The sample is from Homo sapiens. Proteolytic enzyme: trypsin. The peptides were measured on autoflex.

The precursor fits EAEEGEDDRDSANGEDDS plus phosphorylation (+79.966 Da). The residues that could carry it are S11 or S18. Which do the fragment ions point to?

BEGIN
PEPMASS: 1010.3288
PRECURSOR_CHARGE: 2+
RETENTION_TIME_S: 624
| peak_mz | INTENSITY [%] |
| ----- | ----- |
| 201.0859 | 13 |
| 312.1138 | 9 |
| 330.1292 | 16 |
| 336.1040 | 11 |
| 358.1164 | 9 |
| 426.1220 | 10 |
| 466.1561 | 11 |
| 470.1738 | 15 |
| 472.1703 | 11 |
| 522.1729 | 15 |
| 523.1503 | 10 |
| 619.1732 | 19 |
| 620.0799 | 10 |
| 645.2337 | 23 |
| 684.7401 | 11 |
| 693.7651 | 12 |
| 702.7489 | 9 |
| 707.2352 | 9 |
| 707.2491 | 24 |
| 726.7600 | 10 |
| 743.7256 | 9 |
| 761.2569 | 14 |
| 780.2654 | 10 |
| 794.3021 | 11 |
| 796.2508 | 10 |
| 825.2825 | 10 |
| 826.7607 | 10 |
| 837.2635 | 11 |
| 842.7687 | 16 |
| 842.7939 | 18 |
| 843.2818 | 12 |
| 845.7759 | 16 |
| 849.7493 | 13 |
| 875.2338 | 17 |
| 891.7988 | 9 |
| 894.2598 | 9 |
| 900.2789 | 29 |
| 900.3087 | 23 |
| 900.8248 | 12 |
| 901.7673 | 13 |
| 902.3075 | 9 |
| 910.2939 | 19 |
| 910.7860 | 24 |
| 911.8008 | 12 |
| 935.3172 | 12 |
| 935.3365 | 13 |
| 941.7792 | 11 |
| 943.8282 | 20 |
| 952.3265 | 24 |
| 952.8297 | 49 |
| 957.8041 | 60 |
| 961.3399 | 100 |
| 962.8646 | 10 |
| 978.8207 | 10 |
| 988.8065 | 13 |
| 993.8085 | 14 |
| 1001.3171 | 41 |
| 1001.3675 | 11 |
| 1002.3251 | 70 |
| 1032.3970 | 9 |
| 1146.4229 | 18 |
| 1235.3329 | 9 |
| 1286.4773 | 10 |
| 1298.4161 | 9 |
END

The modification resides on S11; written in full, EAEEGEDDRDS(+79.97)ANGEDDS. Fits S11, not S18: y7 at 707.2491, b16++ at 900.3087 and b17++ at 957.8041.

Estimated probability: 99%
Matched peaks:
| m/z | ion |
|---|---|
| 961.3399 | prec-H3PO4++ |
| 957.8041 | b17++ |
| 1001.3171 | prec-H2O++ |
| 707.2491 | y7 |
| 645.2337 | b6 |
| 900.3087 | b16++ |
| 619.1732 | y6-NH3 |
| 910.2939 | y16++ |
| 842.7939 | b15++ |
| 1146.4229 | b10 |
| 845.7759 | y15++ |
| 330.1292 | b3 |
| 522.1729 | y5 |
| 901.7673 | y16-NH3++ |
| 201.0859 | b2 |
| 837.2635 | y15-NH3++ |
| 336.1040 | y3 |
| 1286.4773 | b12-H3PO4 |
| 312.1138 | b3-H2O |
| 891.7988 | b16-NH3++ |
| 743.7256 | y13-H2O++ |